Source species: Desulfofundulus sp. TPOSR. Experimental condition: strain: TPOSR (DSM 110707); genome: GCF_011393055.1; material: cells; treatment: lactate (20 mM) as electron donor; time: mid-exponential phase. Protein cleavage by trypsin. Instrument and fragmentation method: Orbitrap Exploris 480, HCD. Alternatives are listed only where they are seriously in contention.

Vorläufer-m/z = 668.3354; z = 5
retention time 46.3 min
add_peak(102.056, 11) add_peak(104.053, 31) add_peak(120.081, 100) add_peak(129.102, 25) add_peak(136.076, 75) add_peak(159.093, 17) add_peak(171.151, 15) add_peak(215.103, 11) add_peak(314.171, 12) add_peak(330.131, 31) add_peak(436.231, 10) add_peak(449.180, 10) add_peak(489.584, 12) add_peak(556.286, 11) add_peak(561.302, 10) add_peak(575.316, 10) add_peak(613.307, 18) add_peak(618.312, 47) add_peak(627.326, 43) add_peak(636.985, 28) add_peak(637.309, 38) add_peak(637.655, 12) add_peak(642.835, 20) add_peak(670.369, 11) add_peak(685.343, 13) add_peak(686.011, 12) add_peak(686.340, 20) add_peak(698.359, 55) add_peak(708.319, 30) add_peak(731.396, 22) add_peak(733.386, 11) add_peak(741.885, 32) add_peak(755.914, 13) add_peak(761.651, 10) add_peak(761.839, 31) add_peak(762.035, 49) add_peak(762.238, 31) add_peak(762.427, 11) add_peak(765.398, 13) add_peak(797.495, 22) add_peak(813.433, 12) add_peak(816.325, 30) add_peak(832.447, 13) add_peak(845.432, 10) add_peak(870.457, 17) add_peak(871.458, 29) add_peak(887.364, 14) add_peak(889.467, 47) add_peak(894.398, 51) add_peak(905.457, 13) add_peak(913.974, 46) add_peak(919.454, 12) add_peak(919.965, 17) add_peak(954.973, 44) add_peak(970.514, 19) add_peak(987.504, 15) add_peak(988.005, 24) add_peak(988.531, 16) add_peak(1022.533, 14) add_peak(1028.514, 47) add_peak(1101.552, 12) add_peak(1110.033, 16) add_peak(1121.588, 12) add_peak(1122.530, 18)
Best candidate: GFKEILEGKHDDLPEEAFYMVGTIDDAVAK
Match probability: 0.90
Calculated mass: 3336.6224 Da | Backbone bonds with an ion: 12 of 29 | Source protein: ATP synthase subunit beta (atpD, A0A1M6HP77) | Precursor neutral mass: 3336.641 Da
Fragment assignments: 618.312 (y6), 731.396 (y7), 832.447 (y8), 889.467 (y9), 988.531 (y10), 575.316 (b5), 685.343 (b12^2), 741.885 (b13^2), 919.454 (b16^2), 613.307 (b16^3), 954.973 (b17^2), 636.985 (b17^3), 1028.514 (b18^2), 686.011 (b18^3), 1110.033 (b19^2), 129.102 (y1-H2O), 871.458 (y9-H2O), 436.231 (y9-H2O^2), 330.131 (EEA internal), 102.056 (immonium E), 104.053 (immonium M), 120.081 (immonium F), 136.076 (immonium Y), 686.340 (b18^3 M+1)